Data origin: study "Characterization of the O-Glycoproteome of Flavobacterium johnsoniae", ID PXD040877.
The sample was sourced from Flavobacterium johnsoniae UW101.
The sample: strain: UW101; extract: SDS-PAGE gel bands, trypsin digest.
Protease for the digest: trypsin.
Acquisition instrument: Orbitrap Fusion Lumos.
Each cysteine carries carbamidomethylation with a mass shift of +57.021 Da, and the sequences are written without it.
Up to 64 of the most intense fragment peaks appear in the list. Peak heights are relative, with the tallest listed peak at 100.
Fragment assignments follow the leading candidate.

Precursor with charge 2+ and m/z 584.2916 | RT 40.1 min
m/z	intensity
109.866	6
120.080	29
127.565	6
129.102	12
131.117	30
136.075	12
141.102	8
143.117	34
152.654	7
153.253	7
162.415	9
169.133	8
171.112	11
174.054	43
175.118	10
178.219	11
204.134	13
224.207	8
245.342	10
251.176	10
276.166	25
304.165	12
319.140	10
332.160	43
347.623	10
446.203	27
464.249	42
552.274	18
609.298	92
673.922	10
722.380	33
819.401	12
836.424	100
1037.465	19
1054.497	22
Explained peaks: 836.424 is y7, 609.298 is y5, 332.160 is b2, 143.117 is internal LG-CO, 722.380 is y6, 120.080 is imm F, 446.203 is b3, 276.166 is y2, 1054.497 is y8, 1037.465 is y8-NH3, 552.274 is y4, 819.401 is y7-NH3, 304.165 is a2, 171.112 is internal LG, 175.118 is y1
Potential peptides:
1. LW(diox)NLGFETR (prob. 0.90)
Mods: dioxidation on W2
Formula: C53H78N14O16
Mass error: -2.9 ppm
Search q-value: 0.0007
Protein: Candidate beta-glycosyltransferase Glycosyltransferase family 2 (Fjoh_3463, A5FE90)
Species: Flavobacterium johnsoniae
Observed mass: 1166.569 Da
Order not fixed by the main ion series: F6-E7